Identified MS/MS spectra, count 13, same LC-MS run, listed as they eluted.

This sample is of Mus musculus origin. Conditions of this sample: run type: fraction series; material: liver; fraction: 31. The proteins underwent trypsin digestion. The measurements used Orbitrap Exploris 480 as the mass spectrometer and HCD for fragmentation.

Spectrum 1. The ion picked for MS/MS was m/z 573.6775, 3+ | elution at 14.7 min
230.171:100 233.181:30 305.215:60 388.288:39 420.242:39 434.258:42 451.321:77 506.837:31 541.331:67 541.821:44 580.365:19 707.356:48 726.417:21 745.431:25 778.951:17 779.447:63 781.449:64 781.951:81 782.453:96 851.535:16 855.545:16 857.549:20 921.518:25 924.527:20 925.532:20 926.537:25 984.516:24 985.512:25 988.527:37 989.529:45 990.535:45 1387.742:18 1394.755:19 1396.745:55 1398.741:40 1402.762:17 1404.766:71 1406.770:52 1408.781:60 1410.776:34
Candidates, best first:
- [+304.2071]-EASDK[+304.2071]EK[+304.2071] [0.90]
Precursor error: +4.3 ppm
Bonds covered: 4 of 6
Explained peaks:
305.215: tag ion
434.258: b1
451.321: y1
506.837: y3²⁺
580.365: y2
707.356: b4

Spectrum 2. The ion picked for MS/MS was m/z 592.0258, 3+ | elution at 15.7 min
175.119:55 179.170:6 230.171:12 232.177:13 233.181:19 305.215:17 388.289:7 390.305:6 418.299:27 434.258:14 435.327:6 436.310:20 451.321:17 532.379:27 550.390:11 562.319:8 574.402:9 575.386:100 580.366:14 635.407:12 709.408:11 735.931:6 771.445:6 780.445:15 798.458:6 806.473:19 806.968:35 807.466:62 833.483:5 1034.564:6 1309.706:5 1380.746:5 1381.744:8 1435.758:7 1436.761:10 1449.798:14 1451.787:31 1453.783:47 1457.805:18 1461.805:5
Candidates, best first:
- [+304.2071]-EQK[+304.2071]AEEK[+304.2071] [0.90]
Precursor error: +5.7 ppm
Bonds covered: 6 of 6
Source protein: Monocarboxylate transporter 1 (Slc16a1, P53986)
Protein positions: 444-450
Explained peaks:
305.215: tag ion
434.258: b1
451.321: y1
562.319: b2
580.366: y2
709.408: y3
780.445: y4

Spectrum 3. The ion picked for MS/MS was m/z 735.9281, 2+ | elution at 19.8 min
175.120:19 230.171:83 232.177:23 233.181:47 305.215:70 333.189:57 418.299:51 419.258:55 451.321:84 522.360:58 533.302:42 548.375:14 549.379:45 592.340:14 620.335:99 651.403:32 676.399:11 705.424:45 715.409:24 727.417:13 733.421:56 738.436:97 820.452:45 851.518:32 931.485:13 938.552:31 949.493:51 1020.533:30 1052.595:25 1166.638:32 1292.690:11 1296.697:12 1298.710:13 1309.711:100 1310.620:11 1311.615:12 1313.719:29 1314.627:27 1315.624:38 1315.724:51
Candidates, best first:
- [+304.2071]-NNSISEAK[+304.2071] [0.99]
Precursor error: +5.5 ppm
Bonds covered: 7 of 7
Source protein: 1-phosphatidylinositol 4,5-bisphosphate phosphodiesterase beta-3 (Plcb3, P51432)
Protein positions: 1103-1110
Explained peaks:
305.215: tag ion
419.258: b1
451.321: y1
522.360: y2
533.302: b2
592.340: a3
620.335: b3
651.403: y3
705.424: a4
715.409: b4-H2O
727.417: precursor-NH3²⁺
733.421: b4
738.436: y4
820.452: b5
851.518: y5
931.485: b6-H2O
938.552: y6
949.493: b6
1020.533: b7
1052.595: y7

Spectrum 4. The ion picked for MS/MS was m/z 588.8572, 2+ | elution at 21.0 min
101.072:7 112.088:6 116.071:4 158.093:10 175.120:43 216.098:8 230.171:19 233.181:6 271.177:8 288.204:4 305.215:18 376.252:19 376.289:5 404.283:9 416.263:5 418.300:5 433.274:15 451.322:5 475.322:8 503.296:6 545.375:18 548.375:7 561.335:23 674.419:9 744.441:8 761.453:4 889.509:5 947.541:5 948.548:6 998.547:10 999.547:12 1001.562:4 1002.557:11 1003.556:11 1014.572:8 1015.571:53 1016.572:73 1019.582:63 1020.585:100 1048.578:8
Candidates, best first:
- [+304.2071]-QQISQLR [0.99]
Precursor error: +4.4 ppm
Bonds covered: 6 of 6
Source protein: Antiviral innate immune response effector IFIT1 (Ifit1, Q64282)
Protein positions: 288-294
Explained peaks:
101.072: immonium Q
112.088: immonium R-NH3
158.093: y1-NH3
175.120: y1
271.177: y2-NH3
288.204: y2
305.215: tag ion
416.263: y3
433.274: b1
503.296: y4
561.335: b2
674.419: b3
744.441: y6
761.453: b4
889.509: b5

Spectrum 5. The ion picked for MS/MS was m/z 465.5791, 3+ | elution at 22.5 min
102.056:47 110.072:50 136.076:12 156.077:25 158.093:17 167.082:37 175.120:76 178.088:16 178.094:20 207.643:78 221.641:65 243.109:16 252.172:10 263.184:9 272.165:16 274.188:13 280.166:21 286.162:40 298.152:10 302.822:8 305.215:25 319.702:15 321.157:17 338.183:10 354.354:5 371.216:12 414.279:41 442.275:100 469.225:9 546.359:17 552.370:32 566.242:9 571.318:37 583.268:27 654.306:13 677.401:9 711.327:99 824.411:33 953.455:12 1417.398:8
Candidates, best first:
- [+304.2071]-HELGANMYR [0.99]
Precursor error: +4.1 ppm
Bonds covered: 8 of 8
Source protein: Choline dehydrogenase, mitochondrial (Chdh, Q8BJ64)
Protein positions: 175-183
Explained peaks:
102.056: immonium E
110.072: immonium H
136.076: immonium Y
158.093: y1-NH3
175.120: y1
221.641: b1²⁺
243.109: int GAN
286.162: b2²⁺
305.215: tag ion
321.157: y2-NH3
338.183: y2
371.216: b4²⁺
414.279: a1
442.275: b1
469.225: y3
566.242: y4-NH3
571.318: b2
583.268: y4
654.306: y5
711.327: y6
824.411: y7
953.455: y8

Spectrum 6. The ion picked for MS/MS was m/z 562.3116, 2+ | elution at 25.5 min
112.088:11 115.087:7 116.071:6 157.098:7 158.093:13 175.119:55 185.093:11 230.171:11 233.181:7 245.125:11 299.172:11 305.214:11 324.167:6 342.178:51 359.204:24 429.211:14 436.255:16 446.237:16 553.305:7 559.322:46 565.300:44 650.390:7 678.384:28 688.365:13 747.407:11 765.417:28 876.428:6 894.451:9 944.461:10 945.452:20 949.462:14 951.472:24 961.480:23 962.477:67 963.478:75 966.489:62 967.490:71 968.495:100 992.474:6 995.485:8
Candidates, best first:
- [+304.2071]-MELSPSR [0.99]
Precursor error: +5.2 ppm
Bonds covered: 5 of 6
Source protein: Palmdelphin (Palmd, Q9JHU2)
Protein positions: 367-373
Explained peaks:
112.088: immonium R-NH3
158.093: y1-NH3
175.119: y1
245.125: y2-NH3
305.214: tag ion
342.178: y3-NH3
359.204: y3
429.211: y4-NH3
436.255: b1
446.237: y4
553.305: precursor-H2O²⁺
559.322: y5
565.300: b2
650.390: a3
678.384: b3
688.365: y6
747.407: b4-H2O
765.417: b4

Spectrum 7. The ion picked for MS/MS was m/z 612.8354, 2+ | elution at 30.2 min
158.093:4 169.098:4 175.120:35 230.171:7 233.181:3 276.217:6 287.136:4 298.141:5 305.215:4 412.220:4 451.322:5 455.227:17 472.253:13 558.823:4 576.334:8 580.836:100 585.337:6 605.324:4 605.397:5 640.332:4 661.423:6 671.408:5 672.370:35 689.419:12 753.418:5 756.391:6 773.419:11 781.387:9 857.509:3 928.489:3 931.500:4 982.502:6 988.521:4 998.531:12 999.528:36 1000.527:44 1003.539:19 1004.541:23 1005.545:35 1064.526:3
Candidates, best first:
- [+304.2071]-M[+15.9949]TSLPAER [0.99]
Precursor error: +4.7 ppm
Bonds covered: 5 of 7
Source protein: Glycylpeptide N-tetradecanoyltransferase 1 (Nmt1, O70310)
Protein positions: 81-88
Explained peaks:
158.093: y1-NH3
175.120: y1
287.136: y2-NH3
298.141: int PAE
305.215: tag ion
455.227: y4-NH3
472.253: y4
576.334: b3-CH4SO
580.836: precursor-CH4SO²⁺
585.337: y5
640.332: b3
672.370: y6
689.419: b4-CH4SO
753.418: b4
756.391: y7-NH3
773.419: y7
857.509: b6-CH4SO

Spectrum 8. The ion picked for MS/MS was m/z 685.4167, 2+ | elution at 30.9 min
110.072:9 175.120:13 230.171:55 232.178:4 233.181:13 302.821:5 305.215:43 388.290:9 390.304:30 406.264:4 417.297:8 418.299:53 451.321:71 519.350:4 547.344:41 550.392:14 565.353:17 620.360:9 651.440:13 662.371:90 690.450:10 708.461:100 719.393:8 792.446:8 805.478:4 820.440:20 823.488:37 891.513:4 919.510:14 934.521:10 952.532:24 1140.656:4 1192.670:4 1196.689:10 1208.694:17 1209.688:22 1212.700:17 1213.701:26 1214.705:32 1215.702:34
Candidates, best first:
- [+304.2071]-IEDGTVK[+304.2071] [0.99]
Precursor error: +5.7 ppm
Bonds covered: 6 of 6
Explained peaks:
305.215: tag ion
390.304: a1
418.299: b1
451.321: y1
519.350: a2
547.344: b2
550.392: y2
651.440: y3
662.371: b3
690.450: y4-H2O
708.461: y4
719.393: b4
792.446: a5
805.478: y5-H2O
820.440: b5
823.488: y5
891.513: a6
919.510: b6
934.521: y6-H2O
952.532: y6

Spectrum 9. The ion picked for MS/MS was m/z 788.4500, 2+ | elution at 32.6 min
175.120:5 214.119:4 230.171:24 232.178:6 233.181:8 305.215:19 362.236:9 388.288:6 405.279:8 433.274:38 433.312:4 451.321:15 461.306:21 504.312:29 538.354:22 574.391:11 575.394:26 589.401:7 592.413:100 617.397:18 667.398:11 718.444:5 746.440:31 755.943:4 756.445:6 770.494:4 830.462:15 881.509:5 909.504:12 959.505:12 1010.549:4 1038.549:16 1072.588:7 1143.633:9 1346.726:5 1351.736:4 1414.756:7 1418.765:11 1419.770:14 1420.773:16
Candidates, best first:
- [+304.2071]-QALEYESK[+304.2071] [0.99]
Precursor error: +3.4 ppm
Bonds covered: 7 of 7
Source protein: A-kinase anchor protein 9 (Akap9, Q70FJ1)
Protein positions: 864-871
Explained peaks:
305.215: tag ion
405.279: a1
433.274: b1
433.312: y1-H2O
451.321: y1
504.312: b2
538.354: y2
589.401: a3
617.397: b3
667.398: y3
718.444: a4
746.440: b4
830.462: y4
881.509: a5
909.504: b5
959.505: y5
1010.549: a6
1038.549: b6
1072.588: y6
1143.633: y7

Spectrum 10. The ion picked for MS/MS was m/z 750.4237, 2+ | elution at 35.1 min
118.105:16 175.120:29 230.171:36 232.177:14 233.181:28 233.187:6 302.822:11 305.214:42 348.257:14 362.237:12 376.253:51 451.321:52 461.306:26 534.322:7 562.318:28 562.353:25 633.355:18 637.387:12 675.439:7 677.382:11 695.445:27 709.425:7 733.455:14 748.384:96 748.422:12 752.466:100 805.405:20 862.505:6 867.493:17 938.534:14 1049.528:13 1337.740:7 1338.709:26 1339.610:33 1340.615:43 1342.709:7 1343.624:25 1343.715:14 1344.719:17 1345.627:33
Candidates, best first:
- [+304.2071]-AGEADGPFK[+304.2071] [0.99]
Precursor error: +3.4 ppm
Bonds covered: 6 of 8
Source protein: Mannose-P-dolichol utilization defect 1 protein (Mpdu1, Q8R0J2)
Protein positions: 2-10
Explained peaks:
305.214: tag ion
348.257: a1
376.253: b1
451.321: y1
534.322: a3
562.318: b3
633.355: b4
695.445: y3
748.384: b5
752.466: y4
805.405: b6
867.493: y5
938.534: y6
1049.528: b8

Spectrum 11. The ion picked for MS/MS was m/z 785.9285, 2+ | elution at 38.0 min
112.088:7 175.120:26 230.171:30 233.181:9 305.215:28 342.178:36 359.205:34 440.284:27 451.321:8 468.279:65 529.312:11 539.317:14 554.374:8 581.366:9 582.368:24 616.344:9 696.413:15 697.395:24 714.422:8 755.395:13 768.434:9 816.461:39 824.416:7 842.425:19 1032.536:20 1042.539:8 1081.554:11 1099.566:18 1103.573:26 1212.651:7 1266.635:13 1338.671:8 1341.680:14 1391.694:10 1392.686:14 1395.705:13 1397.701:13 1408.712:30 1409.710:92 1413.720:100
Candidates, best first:
- [+304.2071]-YASESISGIPSR [0.99]
Precursor error: +6.4 ppm
Bonds covered: 9 of 11
Source protein: Immunoglobulin kappa variable 5-48 (Igkv5-48, P01642)
Protein positions: 70-81
Explained peaks:
112.088: immonium R-NH3
175.120: y1
305.215: tag ion
342.178: y3-NH3
359.205: y3
440.284: a1
468.279: b1
529.312: y5
539.317: b2
616.344: y6
755.395: b4
816.461: y8
824.416: b5-H2O
842.425: b5
1032.536: y10
1042.539: b7
1081.554: b8-H2O
1099.566: b8
1103.573: y11
1212.651: b9

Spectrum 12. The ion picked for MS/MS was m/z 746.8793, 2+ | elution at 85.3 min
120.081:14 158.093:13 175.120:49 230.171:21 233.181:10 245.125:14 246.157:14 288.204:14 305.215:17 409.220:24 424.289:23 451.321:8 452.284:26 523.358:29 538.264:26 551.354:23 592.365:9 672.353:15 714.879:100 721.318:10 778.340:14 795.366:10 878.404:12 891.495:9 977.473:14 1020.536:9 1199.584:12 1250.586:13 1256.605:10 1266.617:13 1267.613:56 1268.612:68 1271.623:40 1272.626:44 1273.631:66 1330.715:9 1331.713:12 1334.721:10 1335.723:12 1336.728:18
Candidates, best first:
- [+304.2071]-FVM[+15.9949]QEEFSR [0.99]
Precursor error: +5.9 ppm
Bonds covered: 6 of 8
Source protein: Protein disulfide-isomerase A3 (Pdia3, P27773)
Protein positions: 336-344
Explained peaks:
120.081: immonium F
158.093: y1-NH3
175.120: y1
245.125: y2-NH3
305.215: tag ion
409.220: y3
424.289: a1
452.284: b1
523.358: a2
538.264: y4
551.354: b2
714.879: precursor-CH4SO²⁺
778.340: y6-NH3
795.366: y6
878.404: y7-CH4SO
891.495: b5-CH4SO
977.473: y8-CH4SO
1020.536: b6-CH4SO

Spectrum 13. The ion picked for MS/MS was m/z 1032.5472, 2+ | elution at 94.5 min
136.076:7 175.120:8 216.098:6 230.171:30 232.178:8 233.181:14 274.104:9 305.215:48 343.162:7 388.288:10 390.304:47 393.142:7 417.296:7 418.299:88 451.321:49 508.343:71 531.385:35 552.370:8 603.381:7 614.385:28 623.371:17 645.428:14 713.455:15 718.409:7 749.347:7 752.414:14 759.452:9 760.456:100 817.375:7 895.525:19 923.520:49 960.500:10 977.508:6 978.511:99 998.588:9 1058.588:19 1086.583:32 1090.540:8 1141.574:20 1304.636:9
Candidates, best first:
- [+304.2071]-IINDYYPEEDGK[+304.2071] [0.99]
Precursor error: +4.4 ppm
Bonds covered: 10 of 11
Source protein: Eukaryotic translation initiation factor 3 subunit B (Eif3b, Q8JZQ9)
Protein positions: 206-217
Explained peaks:
136.076: immonium Y
305.215: tag ion
343.162: int IND
390.304: a1
393.142: int NDY
418.299: b1
451.321: y1
508.343: y2
531.385: b2
623.371: y3
645.428: b3
752.414: y4
760.456: b4
895.525: a5
923.520: b5
960.500: y6-H2O
978.511: y6
1058.588: a6
1086.583: b6
1141.574: y7
1304.636: y8